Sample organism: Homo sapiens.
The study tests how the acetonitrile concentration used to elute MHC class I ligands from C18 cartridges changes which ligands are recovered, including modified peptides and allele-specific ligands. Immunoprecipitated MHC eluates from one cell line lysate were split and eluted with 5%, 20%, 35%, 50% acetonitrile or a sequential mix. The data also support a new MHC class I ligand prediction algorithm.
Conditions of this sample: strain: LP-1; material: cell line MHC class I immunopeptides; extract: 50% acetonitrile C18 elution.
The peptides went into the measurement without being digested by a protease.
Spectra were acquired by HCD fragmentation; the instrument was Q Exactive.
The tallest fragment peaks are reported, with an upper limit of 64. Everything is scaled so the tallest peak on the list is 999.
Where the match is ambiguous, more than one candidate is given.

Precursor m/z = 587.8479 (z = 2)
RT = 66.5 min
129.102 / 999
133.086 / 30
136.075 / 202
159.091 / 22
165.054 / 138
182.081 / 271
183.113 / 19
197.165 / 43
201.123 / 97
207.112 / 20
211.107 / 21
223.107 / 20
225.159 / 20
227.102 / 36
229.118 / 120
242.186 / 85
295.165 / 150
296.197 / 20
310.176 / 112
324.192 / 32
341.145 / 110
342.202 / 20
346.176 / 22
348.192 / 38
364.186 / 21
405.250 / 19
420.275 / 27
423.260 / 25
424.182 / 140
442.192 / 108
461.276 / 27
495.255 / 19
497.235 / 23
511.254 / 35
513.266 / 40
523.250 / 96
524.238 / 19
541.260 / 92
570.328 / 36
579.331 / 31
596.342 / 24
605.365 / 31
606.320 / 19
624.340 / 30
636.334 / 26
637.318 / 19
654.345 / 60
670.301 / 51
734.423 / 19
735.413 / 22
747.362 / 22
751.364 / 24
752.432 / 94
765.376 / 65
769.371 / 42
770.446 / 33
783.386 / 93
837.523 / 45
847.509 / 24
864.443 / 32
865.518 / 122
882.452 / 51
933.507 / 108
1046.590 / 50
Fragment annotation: 182.081 [y1 +Y] | 310.176 [y2 +K] | 423.260 [y3 +L] | 570.328 [y4 +F] | 770.446 [y6 +SL] | 933.507 [y7 +Y] | 1046.590 [y8 +L] | 242.186 [b2 +KL] | 405.250 [b3 +Y] | 605.365 [b5 +SL] | 752.432 [b6 +F] | 865.518 [b7 +L] | 225.159 [b2-NH3] | 734.423 [b6-H2O] | 735.413 [b6-NH3] | 847.509 [b7-H2O] | 837.523 [a7] | 579.331 [precursor-NH3++] | 346.176 [internal LYS-H2O] | 348.192 [internal SLF] | 364.186 [internal LYS] | 461.276 [internal SLFL] | 511.254 [internal YSLF] | 136.075 [imm Y]
Best match: KLYSLFLKY
Match confidence: 99%
Modified residues: none | Precursor error: +1.2 ppm | Matched intensity: 33% | Bonds covered: 7 of 8 | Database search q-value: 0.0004 | From protein: Succinate--CoA ligase [ADP-forming] subunit beta, mitochondrial (SUCLA2, Q9P2R7) | Protein's organism: Homo sapiens | Neutral mass: 1173.681 Da | Order not fixed by the main ion series: S4-L5